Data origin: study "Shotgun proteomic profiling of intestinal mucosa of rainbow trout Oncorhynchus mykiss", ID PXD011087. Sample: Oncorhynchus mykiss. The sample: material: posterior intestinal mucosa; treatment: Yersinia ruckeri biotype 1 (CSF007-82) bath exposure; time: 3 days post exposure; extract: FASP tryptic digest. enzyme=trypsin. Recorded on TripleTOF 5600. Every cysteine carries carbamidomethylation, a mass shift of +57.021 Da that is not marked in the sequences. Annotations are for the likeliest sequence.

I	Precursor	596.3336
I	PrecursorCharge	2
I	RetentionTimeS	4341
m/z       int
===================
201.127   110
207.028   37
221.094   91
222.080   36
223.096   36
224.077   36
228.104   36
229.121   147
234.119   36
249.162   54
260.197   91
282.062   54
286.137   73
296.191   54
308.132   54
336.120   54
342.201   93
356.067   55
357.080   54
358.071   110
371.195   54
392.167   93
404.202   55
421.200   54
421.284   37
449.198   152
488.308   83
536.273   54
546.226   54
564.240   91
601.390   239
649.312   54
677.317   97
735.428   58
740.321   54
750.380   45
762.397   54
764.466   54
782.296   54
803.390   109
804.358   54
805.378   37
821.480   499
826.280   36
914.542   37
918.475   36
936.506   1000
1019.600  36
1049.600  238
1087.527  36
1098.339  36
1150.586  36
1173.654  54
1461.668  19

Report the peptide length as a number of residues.
It has 11 residues.

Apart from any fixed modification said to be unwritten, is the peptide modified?
Modifications to report: none.

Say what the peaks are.
- 260.197: y2 +LK
- 488.308: y4 +DL
- 601.390: y5 +L
- 764.466: y6 +Y
- 821.480: y7 +G
- 936.506: y8 +D
- 1049.600: y9 +I
- 371.195: b4
- 918.475: y8-H2O
- 221.094: internal-GY
- 229.121: internal-ID
- 336.120: internal-DGY
- 342.201: internal-LDL

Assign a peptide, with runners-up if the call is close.
AAIDGYLDLLK (99%)